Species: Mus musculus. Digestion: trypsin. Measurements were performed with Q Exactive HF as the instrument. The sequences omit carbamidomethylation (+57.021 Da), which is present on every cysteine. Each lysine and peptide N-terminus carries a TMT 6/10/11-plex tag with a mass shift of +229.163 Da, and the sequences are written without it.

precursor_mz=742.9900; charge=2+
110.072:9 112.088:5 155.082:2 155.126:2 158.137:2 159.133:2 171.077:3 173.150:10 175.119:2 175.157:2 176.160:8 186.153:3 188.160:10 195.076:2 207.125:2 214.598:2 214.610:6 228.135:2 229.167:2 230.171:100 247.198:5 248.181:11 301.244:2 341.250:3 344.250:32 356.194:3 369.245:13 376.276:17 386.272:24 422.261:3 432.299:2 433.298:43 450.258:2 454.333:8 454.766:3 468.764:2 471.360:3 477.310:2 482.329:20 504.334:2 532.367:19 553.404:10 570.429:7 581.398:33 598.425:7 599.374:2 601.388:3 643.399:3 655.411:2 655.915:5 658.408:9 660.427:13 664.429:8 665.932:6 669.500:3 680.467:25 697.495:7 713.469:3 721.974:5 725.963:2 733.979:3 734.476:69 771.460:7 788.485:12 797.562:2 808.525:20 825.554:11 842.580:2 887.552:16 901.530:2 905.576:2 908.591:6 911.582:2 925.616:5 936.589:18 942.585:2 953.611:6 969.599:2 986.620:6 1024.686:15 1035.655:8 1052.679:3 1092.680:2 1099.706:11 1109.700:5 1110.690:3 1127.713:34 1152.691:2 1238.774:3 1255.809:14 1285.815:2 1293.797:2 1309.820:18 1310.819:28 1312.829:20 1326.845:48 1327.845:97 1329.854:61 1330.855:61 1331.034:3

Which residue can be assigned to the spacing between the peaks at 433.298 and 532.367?
Gap: 99.069 | Match: valine (V) | Residue mass: 99.068

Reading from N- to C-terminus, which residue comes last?
K (lysine).

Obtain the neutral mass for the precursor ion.
A neutral mass of 1483.965 Da follows from (m/z − 1.00728) × 2.

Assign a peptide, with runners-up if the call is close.
RLVVQQVGK
Confidence: 99%

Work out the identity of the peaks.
{"imm(R-NH3)": 112.088, "cleaved tag": 230.171, "int(VQQ)": 356.194, "y1": 376.276, "b1": 386.272, "y2": 433.298, "a2": 471.360, "b6++": 477.310, "b2-NH3": 482.329, "y3": 532.367, "a3": 570.429, "b3-NH3": 581.398, "b3": 598.425, "y4-NH3": 643.399, "y4": 660.427, "a4": 669.500, "b4-NH3": 680.467, "b4": 697.495, "parent-H2O++": 733.979, "parent-NH3++": 734.476, "y5-NH3": 771.460, "y5": 788.485, "a5": 797.562, "b5-NH3": 808.525, "b5": 825.554, "y6": 887.552, "a6": 925.616, "b6-NH3": 936.589, "b6": 953.611, "y7-NH3": 969.599, "y7": 986.620, "a7": 1024.686, "b7-NH3": 1035.655, "b7": 1052.679, "b8-NH3": 1092.680, "y8": 1099.706, "b8": 1109.700}

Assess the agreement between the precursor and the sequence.
With a calculated m/z of 742.9875, the error comes to +3.4 ppm.

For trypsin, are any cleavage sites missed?
1 missed, following R1.